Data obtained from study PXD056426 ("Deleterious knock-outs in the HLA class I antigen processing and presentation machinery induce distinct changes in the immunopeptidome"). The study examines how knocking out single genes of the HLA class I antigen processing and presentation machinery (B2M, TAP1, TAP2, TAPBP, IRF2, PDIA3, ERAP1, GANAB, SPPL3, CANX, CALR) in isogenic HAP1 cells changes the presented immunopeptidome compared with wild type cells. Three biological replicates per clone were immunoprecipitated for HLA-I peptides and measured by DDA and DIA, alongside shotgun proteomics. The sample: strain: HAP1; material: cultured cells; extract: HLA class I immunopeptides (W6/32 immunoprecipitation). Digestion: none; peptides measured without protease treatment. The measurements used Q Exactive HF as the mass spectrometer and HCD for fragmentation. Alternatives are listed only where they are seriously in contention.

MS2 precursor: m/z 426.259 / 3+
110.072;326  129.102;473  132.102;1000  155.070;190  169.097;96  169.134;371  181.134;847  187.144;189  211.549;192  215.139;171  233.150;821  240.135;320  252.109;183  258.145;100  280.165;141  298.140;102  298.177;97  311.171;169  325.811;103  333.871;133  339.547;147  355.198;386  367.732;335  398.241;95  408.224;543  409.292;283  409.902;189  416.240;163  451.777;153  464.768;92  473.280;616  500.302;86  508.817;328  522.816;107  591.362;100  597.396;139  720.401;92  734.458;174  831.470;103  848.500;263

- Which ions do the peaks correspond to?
  132.102  y1
233.150  y2
258.145  b2
597.396  b5
734.458  b6
367.732  b6^2+
848.500  b7
473.280  b8^2+
522.816  b9^2+
215.139  y2-18
240.135  b2-18
831.470  b7-17
416.240  b7-17^2+
464.768  b8-17^2+
252.109  HN internal
280.165  PVT-18 internal
298.177  PVT internal
311.171  NPV internal
110.072  immonium H

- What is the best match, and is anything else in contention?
  KELILHNPVTL (99%)

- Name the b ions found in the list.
  b2, b5, b6, b7, b8 and b9.

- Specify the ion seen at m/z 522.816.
  Ion: b9^2+. m/z: 522.816. Corresponds to the first 9 residues (KELILHNPV), charge 2+.

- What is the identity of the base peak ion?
  At m/z 132.102 the ion is y1, which denotes the last residue (L), charge 1+.